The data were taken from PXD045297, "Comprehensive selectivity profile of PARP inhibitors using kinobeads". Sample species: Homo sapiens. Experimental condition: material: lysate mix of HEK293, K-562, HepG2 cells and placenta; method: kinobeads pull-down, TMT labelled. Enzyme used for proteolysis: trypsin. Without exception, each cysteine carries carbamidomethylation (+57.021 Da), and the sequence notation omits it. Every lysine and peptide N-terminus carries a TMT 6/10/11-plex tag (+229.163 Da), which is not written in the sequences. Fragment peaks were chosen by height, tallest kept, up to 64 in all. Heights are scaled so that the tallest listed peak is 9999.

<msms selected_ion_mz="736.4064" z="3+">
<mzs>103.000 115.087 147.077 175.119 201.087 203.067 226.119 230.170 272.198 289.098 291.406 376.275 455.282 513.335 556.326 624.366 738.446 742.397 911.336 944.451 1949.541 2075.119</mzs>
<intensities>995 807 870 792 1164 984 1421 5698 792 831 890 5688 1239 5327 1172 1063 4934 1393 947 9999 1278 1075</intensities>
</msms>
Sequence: PGATGESDLAEVLPQHK
Conf.: 0.90
PTMs: only the fixed ones
Formula: C91[13C]8H161N23[15N]2O31
Calculated monoisotopic mass: 2206.1999 Da
Precursor mass error: -1.2 ppm
Share of listed intensity explained: 81%
Cleavages seen: 7 of 16
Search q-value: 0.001
Protein match: Acyl-CoA dehydrogenase family member 11 (ACAD11, Q709F0)
Location: 3-19
Organism: Homo sapiens
Measured neutral mass: 2206.197 Da
Order not shown by the fragments: P1-A3, G5-E6, S7-D8, L9-L13, P14-Q15
Interpreted peaks: y1 = 376.275, y2 = 513.335, y4 = 738.446, b3 = 455.282, b4 = 556.326, b6 = 742.397, b8 = 944.451, y3-NH3 = 624.366, int. AE = 201.087, int. SD = 203.067, int. PQ = 226.119, cleaved tag = 230.170